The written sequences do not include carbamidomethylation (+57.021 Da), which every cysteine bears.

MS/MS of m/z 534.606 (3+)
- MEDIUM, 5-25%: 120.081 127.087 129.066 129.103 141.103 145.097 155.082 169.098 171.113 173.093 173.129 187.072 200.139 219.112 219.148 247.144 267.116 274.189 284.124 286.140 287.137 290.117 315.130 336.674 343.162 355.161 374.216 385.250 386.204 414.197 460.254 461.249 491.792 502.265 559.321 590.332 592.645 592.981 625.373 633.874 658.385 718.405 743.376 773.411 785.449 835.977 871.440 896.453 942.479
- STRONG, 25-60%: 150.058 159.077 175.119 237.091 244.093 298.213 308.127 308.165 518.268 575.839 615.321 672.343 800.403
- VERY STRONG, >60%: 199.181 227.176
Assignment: GADAVVFAAGAGPGSGAAR (firm, 99%)
Chemical formula: C68H108N22O23 | Intensity explained: 34% | Cleavages seen: 14 of 18 | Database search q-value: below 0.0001 | Observed mass: 1600.796 Da
Ions assigned: 120.081 immonium F, 129.066 b2, 175.119 y1, 244.093 b3, 286.140 internal DAV, 287.137 a4, 308.165 y7^2+, 315.130 b4, 336.674 y8^2+, 374.216 y4, 386.204 a5, 414.197 b5, 461.249 y5, 518.268 y6, 615.321 y7, 672.343 y8, 743.376 y9, 800.403 y10, 871.440 y11, 942.479 y12

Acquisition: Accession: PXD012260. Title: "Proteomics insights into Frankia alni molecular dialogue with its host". The sample originates from Frankia alni ACN14a. Recorded for this sample: strain: ACN14a. Digestion of the proteins employed trypsin. The mass spectrometer used for acquisition was Q Exactive.